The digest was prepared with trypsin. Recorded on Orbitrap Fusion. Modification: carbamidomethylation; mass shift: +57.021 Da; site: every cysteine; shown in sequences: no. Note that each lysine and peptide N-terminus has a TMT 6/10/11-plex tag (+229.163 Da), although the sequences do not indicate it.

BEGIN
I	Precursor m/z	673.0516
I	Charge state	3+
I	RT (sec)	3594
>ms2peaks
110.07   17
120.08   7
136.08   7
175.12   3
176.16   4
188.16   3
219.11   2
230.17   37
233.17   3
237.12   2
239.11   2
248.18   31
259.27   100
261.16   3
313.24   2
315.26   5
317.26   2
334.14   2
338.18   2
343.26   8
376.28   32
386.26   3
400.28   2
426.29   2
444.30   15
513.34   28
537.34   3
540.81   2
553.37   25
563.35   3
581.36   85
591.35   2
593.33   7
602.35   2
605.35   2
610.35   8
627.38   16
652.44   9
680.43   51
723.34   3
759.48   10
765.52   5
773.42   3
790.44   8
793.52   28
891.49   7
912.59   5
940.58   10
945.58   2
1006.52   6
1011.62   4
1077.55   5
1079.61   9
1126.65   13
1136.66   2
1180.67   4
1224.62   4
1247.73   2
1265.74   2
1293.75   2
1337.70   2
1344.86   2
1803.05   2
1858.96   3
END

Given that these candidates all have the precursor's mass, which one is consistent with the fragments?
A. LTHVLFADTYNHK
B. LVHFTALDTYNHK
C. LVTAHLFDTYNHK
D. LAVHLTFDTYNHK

A (LTHVLFADTYNHK). b and y ion matches: 17 for A, 9 for B, 9 for C and 9 for D.

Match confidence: very likely
Peaks accounted for:
| m/z | ion |
|---|---|
| 376.28 | y1 +K |
| 513.34 | y2 +H |
| 627.38 | y3 +N |
| 790.44 | y4 +Y |
| 891.49 | y5 +T |
| 1006.52 | y6 +D |
| 1077.55 | y7 +A |
| 1224.62 | y8 +F |
| 1337.70 | y9 +L |
| 343.26 | b1 +L |
| 444.30 | b2 +T |
| 581.36 | b3 +H |
| 680.43 | b4 +V |
| 793.52 | b5 +L |
| 940.58 | b6 +F |
| 1011.62 | b7 +A |
| 1126.65 | b8 +D |
| 610.35 | y3-NH3 |
| 773.42 | y4-NH3 |
| 426.29 | b2-H2O |
| 563.35 | b3-H2O |
| 605.35 | b9-H2O++ |
| 315.26 | a1 |
| 553.37 | a3 |
| 652.44 | a4 |
| 765.52 | a5 |
| 912.59 | a6 |
| 219.11 | int FA |
| 233.17 | int LF-CO |
| 239.11 | int TH |
| 261.16 | int LF |
| 334.14 | int FAD |
| 338.18 | int THV |
| 110.07 | imm. H |
| 120.08 | imm. F |
| 136.08 | imm. Y |
| 230.17 | tag ion |